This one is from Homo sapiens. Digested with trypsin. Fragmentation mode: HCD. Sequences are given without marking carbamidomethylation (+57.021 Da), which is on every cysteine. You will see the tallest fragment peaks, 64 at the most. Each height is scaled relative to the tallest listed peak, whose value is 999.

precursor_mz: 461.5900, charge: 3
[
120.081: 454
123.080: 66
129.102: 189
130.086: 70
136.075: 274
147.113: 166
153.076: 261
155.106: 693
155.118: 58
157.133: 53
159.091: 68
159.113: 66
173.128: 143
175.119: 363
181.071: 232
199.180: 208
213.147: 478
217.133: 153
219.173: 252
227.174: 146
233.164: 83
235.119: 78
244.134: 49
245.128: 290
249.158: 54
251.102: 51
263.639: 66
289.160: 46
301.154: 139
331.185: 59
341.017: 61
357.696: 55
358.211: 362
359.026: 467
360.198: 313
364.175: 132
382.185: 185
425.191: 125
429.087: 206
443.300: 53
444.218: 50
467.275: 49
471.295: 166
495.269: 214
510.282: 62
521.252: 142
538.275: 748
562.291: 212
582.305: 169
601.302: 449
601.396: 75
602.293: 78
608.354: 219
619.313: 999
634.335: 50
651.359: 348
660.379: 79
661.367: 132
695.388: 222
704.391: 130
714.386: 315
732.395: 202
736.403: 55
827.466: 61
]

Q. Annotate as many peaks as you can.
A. 175.119 y1 | 289.160 y2 | 360.198 y3 | 562.291 y5 | 619.313 y6 | 732.395 y7 | 181.071 b1 | 425.191 b3 | 538.275 b4 | 651.359 b5 | 444.218 y4-NH3 | 601.302 y6-H2O | 301.154 y6-H2O(2+) | 714.386 y7-H2O | 357.696 y7-H2O(2+) | 827.466 y8-H2O | 153.076 a1 | 510.282 a4 | 199.180 internal-LL-CO | 217.133 internal-PF-CO | 227.174 internal-LL | 245.128 internal-PF | 358.211 internal-PFL | 471.295 internal-PFLL | 120.081 immonium F

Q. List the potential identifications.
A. [+43.0058]-HPFLLLGTTANR
Match probability: 99%

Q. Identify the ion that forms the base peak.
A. m/z 619.313 = y6; the last 6 residues (GTTANR), charge 1+.

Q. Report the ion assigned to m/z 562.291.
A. m/z 562.291 = y5; the last 5 residues (TTANR), charge 1+.

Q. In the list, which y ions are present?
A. y1, y2, y3, y5, y6 and y7.